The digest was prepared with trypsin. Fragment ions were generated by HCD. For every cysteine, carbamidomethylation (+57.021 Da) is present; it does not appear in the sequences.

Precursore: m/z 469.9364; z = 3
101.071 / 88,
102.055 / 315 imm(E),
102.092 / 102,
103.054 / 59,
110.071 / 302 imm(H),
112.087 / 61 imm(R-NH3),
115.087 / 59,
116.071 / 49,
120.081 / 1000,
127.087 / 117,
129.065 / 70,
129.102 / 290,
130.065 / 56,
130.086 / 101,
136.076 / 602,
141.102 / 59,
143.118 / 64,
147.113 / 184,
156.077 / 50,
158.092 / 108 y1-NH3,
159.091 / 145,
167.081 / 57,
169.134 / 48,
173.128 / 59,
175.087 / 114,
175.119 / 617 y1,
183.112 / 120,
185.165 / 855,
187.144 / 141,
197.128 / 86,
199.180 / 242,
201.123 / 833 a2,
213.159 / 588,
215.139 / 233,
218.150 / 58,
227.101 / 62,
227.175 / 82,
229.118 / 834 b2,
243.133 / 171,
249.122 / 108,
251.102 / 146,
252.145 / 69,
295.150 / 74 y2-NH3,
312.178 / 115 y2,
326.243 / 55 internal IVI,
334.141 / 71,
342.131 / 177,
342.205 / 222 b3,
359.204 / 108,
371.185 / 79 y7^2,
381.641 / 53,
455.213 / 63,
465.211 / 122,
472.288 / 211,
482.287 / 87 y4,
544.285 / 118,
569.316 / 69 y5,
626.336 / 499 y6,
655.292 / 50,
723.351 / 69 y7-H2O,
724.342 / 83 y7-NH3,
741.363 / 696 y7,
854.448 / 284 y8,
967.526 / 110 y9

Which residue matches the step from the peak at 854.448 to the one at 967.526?
The spacing of 113.078 matches leucine or isoleucine (L/I), whose residue mass is 113.084.

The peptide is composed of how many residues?
13 residues.

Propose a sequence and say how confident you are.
{"VEIVILN[Deamidated]GSGIHR": "99%"}